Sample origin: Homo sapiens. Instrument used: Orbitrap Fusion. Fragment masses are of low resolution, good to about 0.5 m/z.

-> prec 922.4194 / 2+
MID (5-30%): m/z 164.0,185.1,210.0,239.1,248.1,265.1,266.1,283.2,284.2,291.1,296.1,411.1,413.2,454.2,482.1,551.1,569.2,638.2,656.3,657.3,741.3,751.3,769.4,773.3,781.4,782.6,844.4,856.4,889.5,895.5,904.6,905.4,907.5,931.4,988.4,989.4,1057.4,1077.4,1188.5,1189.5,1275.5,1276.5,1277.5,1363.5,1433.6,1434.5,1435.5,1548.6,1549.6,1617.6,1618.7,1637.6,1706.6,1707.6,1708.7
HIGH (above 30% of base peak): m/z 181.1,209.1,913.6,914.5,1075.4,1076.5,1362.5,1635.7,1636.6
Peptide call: HASDASSISGSSNTEEVR[Label:13C(6)15N(4)]
Assignment confidence: near certain
Runners-up: nothing close
Mods: a heavy SILAC label on R18
Formula: C65[13C]6H116N20[15N]4O33
Error: +1.3 ppm
Backbone bonds with an ion: 14 of 17
Protein: Zinc finger and BTB domain-containing protein 24 (ZBTB24, O43167)
Protein positions: 517-534
Protein's organism: Homo sapiens
Neutral mass: 1842.824 Da
Matched peaks: b2 at 209.1, precursor-18^2 at 913.6, y10 at 1075.4, y16+i at 1636.6, a2 at 181.1, y16 at 1635.7, y10+i at 1076.5, y13 at 1362.5, y9 at 988.4, y14 at 1433.6, y12 at 1275.5, y13+i at 1363.5, y14+i at 1434.5, b4 at 411.1, b5 at 482.1, y12+i at 1276.5, y11 at 1188.5, y2 at 284.2, y17 at 1706.6, b7 at 656.3, y17+i at 1707.6, b8-18 at 751.3, y11+i at 1189.5, b8 at 769.4, y7 at 844.4, b6 at 569.2, y2-18 at 266.1, y9+i at 989.4, a5 at 454.2, y1 at 185.1, b7-18 at 638.2, y15+i at 1549.6, y16-18 at 1617.6, b9 at 856.4, b3 at 296.1, b6-18 at 551.1, y15 at 1548.6, a8 at 741.3, y3 at 413.2, y8 at 931.4, b10-18 at 895.5, b7+i at 657.3, y10-18 at 1057.4